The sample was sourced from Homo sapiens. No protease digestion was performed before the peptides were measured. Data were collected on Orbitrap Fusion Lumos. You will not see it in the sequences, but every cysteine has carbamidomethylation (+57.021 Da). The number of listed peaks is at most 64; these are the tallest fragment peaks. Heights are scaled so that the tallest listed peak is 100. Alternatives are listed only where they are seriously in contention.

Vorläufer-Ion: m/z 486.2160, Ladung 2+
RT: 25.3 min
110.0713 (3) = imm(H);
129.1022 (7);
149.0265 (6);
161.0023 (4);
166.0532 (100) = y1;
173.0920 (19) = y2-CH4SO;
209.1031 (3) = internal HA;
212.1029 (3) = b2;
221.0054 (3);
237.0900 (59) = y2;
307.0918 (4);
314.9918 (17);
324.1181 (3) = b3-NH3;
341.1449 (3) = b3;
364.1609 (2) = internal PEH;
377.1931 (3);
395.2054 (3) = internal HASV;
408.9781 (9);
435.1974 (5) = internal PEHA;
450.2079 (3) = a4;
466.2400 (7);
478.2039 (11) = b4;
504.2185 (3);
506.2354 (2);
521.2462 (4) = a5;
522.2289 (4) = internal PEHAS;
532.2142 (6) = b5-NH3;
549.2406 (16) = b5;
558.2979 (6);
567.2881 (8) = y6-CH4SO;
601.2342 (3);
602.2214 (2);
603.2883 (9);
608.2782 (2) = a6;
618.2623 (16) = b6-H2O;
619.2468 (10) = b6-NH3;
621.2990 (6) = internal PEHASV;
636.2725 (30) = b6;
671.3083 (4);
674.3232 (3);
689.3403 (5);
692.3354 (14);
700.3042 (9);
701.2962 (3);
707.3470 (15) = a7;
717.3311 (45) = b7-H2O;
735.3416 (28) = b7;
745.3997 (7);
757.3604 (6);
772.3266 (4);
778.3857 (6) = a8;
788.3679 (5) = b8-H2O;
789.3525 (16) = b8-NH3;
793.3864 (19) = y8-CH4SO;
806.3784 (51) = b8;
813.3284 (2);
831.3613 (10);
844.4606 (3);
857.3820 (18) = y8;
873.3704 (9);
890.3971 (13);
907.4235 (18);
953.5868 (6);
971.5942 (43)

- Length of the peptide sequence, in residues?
  9 amino acid residues.

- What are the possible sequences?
  NPEHASVAM[+15.9949] (0.99)

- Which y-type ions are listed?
  y1, y2 and y8.

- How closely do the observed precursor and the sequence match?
  The theoretical m/z is 486.2162, which gives an error of -0.4 ppm.

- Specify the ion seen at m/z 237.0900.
  Ion y2 is the peak at m/z 237.0900: the last 2 residues (AM), charge 1+.